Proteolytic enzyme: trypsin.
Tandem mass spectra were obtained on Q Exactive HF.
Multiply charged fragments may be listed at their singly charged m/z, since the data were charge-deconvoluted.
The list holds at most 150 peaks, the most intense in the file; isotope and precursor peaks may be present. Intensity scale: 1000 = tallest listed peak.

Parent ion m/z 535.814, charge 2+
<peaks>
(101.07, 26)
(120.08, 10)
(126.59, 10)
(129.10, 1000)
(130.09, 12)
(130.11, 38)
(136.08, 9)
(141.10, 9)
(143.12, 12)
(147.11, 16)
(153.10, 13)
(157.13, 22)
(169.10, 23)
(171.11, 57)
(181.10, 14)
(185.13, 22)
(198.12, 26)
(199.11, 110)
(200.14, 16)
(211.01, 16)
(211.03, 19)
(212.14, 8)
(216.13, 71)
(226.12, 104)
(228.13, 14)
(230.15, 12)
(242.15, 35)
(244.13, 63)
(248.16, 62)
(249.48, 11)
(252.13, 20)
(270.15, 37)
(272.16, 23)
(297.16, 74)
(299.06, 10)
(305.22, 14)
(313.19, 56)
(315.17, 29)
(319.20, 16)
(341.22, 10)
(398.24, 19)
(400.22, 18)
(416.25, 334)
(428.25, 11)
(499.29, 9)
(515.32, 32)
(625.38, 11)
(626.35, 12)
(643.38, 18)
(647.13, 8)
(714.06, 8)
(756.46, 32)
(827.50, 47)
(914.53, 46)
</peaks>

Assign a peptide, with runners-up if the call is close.
[Carbamidomethyl]-VSAIQVPATK
Confidence: probable
Alternatives: none

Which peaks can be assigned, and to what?
y1+ 147.11
y2+ 248.16
y3+ 319.20
y4+ 416.25
y5+ 515.32
y6+ 643.38
y7+ 756.46
y8+ 827.50
y9+ 914.53
b2+ 244.13
b3+ 315.17
b4+ 428.25
y1-NH3+ 130.09
y2-H2O+ 230.15
y4-H2O+ 398.24
y6-NH3+ 626.35
y6-H2O++ 313.19
b2-H2O+ 226.12
b3-H2O+ 297.16
a1+ 129.10
a2+ 216.13
internal-PA-CO 141.10
internal-AI-CO 157.13
internal-PA 169.10
internal-AI 185.13
internal-QV-CO 200.14
internal-QV 228.13
internal-IQ 242.15
internal-PAT-H2O 252.13
internal-PAT 270.15
internal-SAI 272.16
internal-IQV 341.22
internal-SAIQ 400.22
Q immonium 101.07
a1+ isotope 130.11

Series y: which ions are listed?
y1, y2, y3, y4, y5, y6, y7, y8 and y9.